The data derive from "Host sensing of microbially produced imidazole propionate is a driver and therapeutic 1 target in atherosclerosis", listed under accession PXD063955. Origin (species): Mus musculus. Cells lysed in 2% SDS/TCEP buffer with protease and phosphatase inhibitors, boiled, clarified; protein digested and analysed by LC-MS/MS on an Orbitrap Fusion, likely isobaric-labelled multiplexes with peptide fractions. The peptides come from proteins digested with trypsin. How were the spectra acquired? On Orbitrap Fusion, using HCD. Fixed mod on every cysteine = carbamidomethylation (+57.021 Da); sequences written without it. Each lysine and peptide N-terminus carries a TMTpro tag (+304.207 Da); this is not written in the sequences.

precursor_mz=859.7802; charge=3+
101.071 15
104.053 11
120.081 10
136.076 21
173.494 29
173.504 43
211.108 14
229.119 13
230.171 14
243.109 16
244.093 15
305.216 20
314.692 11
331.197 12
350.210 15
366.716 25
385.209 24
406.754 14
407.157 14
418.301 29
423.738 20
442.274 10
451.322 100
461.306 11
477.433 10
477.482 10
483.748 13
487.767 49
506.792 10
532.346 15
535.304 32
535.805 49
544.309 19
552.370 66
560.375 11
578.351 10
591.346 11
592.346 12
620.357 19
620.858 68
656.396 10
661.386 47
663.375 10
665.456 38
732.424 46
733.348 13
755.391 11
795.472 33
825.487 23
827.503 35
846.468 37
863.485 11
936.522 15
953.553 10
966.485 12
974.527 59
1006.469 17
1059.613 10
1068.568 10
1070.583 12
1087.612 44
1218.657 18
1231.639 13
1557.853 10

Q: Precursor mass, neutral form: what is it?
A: Multiplying (m/z − 1.00728) by 3 gives a neutral mass of 2576.319 Da.

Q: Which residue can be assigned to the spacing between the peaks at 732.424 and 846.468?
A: Between the peaks lies a gap of 114.044, matching asparagine (N), for which the residue mass is 114.043.

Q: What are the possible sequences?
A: INEANQLMQYDQCLTK
Match probability: 99%

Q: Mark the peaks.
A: 451.322 is y1, 552.370 is y2, 974.527 is b6, 661.386 is b3, 732.424 is b4, 1087.612 is b7, 665.456 is y3, 846.468 is b5, 418.301 is b1, 825.487 is y4, 136.076 is immonium Y, 305.216 is tag ion, 1218.657 is b8, 243.109 is int(NQ), 244.093 is int(NE), 936.522 is y5-NH3, 532.346 is b2, 101.071 is immonium Q, 407.157 is int(QYD), 1231.639 is y7, 1070.583 is b7-NH3, 104.053 is immonium M, 953.553 is y5, 1068.568 is y6, 1059.613 is a7

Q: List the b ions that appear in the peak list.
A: b1, b2, b3, b4, b5, b6, b7 and b8.

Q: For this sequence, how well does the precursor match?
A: Calculated m/z 859.7814 implies an error of -1.4 ppm.

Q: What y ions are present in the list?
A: y1, y2, y3, y4, y5, y6 and y7.

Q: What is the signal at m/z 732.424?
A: It is b4 at m/z 732.424: the first 4 residues (INEA), charge 1+.